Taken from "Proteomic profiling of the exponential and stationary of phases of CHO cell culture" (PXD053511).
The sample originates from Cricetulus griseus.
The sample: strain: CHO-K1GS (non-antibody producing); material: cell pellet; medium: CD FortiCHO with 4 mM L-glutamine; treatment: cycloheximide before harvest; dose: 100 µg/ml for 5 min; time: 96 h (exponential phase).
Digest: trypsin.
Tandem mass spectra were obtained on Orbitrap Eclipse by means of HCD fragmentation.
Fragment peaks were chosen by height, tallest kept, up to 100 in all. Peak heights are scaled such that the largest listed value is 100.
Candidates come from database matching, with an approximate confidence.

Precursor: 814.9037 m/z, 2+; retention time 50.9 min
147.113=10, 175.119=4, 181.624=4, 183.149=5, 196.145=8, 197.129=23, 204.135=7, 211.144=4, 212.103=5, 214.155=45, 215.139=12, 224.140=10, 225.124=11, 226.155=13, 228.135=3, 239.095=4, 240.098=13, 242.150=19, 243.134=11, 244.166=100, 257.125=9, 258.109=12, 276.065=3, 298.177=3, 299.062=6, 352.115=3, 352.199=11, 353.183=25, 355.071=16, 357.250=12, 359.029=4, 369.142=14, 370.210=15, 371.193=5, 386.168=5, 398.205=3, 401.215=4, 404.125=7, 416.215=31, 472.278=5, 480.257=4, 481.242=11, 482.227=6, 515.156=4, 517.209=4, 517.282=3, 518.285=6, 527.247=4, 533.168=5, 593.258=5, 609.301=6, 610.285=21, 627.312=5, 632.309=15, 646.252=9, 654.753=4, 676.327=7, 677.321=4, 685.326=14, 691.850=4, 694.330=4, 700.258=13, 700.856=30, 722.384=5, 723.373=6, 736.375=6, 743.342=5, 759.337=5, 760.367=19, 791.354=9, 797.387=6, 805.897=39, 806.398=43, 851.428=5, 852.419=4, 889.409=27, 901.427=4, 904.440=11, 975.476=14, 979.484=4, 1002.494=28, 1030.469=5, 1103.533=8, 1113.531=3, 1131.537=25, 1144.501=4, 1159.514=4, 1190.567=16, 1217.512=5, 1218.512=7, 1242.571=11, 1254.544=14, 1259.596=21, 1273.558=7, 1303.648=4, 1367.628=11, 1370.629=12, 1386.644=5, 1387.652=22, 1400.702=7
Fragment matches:
147.11 y1 +K
244.17 y2 +P
357.25 y3 +I
472.28 y4 +D
632.31 y5 +C[+57.0215]
760.37 y6 +Q
889.41 y7 +E
1002.49 y8 +L
1131.54 y9 +E
1259.60 y10 +Q
1387.65 y11 +Q
694.33 y11++
242.15 b2 +QI
370.21 b3 +Q
627.31 b5 +QE
226.16 y2-H2O
743.34 y6-NH3
1113.53 y9-H2O
1242.57 y10-NH3
1370.63 y11-NH3
685.33 y11-H2O++
224.14 b2-H2O
225.12 b2-NH3
352.20 b3-H2O
353.18 b3-NH3
480.26 b4-H2O
481.24 b4-NH3
609.30 b5-H2O
610.29 b5-NH3
722.38 b6-H2O
723.37 b6-NH3
851.43 b7-H2O
852.42 b7-NH3
979.48 b8-H2O
1254.54 b10-H2O
1367.63 b11-H2O
214.16 a2
805.90 precursor-H2O++
183.15 int. IP-CO
211.14 int. IP
215.14 int. EL-CO
240.10 int. QE-H2O
243.13 int. EL
257.13 int. QQ
258.11 int. QE
276.07 int. C[+57.0215]D
371.19 int. QEL
386.17 int. QQE
404.13 int. QC[+57.0215]D
517.21 int. QC[+57.0215]DI
533.17 int. EQC[+57.0215]D
806.40 precursor-H2O++ isotope
Candidate peptides:
1) QIQQELEQC[+57.0215]DIPK	99%
Formula: C68H113N19O25S
Precursor mass error: +3.2 ppm
Share of listed intensity explained: 67%
Backbone bonds with an ion: 11 of 12
Precursor neutral mass: 1627.793 Da
Order not shown by the fragments: Q1-I2